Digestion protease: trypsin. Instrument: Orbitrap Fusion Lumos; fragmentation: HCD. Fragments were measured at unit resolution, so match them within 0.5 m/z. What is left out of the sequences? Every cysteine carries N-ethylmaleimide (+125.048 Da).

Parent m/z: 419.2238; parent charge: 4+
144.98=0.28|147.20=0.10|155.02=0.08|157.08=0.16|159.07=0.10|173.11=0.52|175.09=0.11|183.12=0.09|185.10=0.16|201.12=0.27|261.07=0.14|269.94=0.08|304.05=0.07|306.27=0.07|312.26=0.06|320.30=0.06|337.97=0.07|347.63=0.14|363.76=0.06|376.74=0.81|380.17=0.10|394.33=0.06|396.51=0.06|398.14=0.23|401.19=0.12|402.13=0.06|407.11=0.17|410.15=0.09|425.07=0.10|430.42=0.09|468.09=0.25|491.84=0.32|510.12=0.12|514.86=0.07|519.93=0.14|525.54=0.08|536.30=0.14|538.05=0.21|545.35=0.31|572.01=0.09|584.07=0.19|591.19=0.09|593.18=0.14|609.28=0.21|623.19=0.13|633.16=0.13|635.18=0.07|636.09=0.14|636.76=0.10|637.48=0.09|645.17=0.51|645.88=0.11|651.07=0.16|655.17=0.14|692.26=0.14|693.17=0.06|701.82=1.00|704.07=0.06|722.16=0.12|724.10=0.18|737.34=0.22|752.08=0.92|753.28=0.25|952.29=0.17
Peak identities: 261.07 (y3 +GGK) | 398.14 (y4 +H) | 584.07 (y5 +W) | 655.17 (y6 +A) | 752.08 (y7 +P) | 376.74 (y7++) | 952.29 (y9 +SI) | 545.35 (y10++ +H) | 363.76 (y10+++) | 645.17 (y12++ +AE) | 701.82 (y13++ +L) | 737.34 (y14++ +A) | 491.84 (y14+++) | 201.12 (b2 +VT) | 722.16 (b7) | 380.17 (y4-H2O) | 173.11 (a2) | 510.12 (b10++ or b15+++) | 159.07 (imm W) | 753.28 (y7 isotope)
Likeliest peptide: VTALAEHSIPAWHGGK (confidence 0.99)
Elemental formula: C76H116N22O21
Precursor mass error: -1.5 ppm
Measured neutral mass: 1672.866 Da
Residues the ladder does not order: V1-T2, A5-E6, S8-I9, G14-K16